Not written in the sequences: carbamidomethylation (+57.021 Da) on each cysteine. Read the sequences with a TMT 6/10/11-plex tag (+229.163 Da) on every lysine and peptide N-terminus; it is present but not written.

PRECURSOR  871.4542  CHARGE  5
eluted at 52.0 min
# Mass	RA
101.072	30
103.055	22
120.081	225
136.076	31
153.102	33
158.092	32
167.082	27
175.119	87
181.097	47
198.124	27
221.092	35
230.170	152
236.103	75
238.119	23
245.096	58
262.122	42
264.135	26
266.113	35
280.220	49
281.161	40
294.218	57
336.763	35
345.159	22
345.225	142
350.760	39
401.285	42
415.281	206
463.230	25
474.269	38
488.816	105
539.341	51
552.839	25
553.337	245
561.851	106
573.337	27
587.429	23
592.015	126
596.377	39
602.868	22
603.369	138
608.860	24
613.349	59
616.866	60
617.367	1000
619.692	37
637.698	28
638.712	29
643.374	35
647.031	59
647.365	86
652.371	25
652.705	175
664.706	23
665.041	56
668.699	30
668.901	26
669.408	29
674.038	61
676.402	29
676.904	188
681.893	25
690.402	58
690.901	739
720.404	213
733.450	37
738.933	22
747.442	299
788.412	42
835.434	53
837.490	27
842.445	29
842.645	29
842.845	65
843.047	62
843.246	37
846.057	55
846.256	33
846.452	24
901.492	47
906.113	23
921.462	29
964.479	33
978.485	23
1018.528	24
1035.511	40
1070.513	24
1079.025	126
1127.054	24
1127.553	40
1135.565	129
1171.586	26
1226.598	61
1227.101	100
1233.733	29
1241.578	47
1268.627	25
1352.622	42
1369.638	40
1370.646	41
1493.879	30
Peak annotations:
ion	m/z
y1+	175.119
y3+	345.225
y4+	474.269
y5+	573.337
y6+	720.404
y7+	835.434
y8+	964.479
y11+	1241.578
y12+	1369.638
y14++	921.462
y15++	978.485
y16++	1035.511
y17++	1079.025
y18++	1135.565
b1+	587.429
b1++	294.218
b2++	350.760
b3++	415.281
b4++	488.816
b5++	553.337
b6+	1233.733
b6++	617.367
b7++	690.901
b8+	1493.879
b8++	747.442
y1-NH3+	158.092
y12-NH3+	1352.622
y17-NH3++	1070.513
y18-NH3++	1127.054
y20-NH3++	1226.598
b7-H2O++	681.893
b8-NH3++	738.933
GY internal	221.092
PM[Oxidation] internal	245.096
imm Q	101.072
imm F	120.081
imm Y	136.076
intact tag	230.170
y18-NH3++ M+1	1127.553
y20-NH3++ M+1	1227.101
y12+ M+1	1370.646
Ranked matches: {"KIEFEQFLPM[Oxidation]M[Oxidation]QAISNNKDQGGYEDFVEGLR": "very strong"}
Chemical formula: C185[13C]12H305N44[15N]3O59S2
Calculated mass: 4352.2066 Da
Precursor error: +6.4 ppm
Intensity explained: 63%
Protein: Myosin light chain 1/3, skeletal muscle isoform (Myl1, P05977)
Precursor neutral mass: 4352.235 Da

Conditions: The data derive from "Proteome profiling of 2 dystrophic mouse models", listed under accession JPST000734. Biological source: Mus musculus. Experimental condition: strain: C57BL/6 background; material: tibialis anterior muscle; health: mixed: healthy and Duchenne muscular dystrophy models; time: 16 weeks of age; multiplexed genotypes: wild type, mdx, mdx52 (3 mice each); fraction: IEF fraction 44. The protease used was trypsin. Acquisition details: instrument Q Exactive, fragmentation HCD.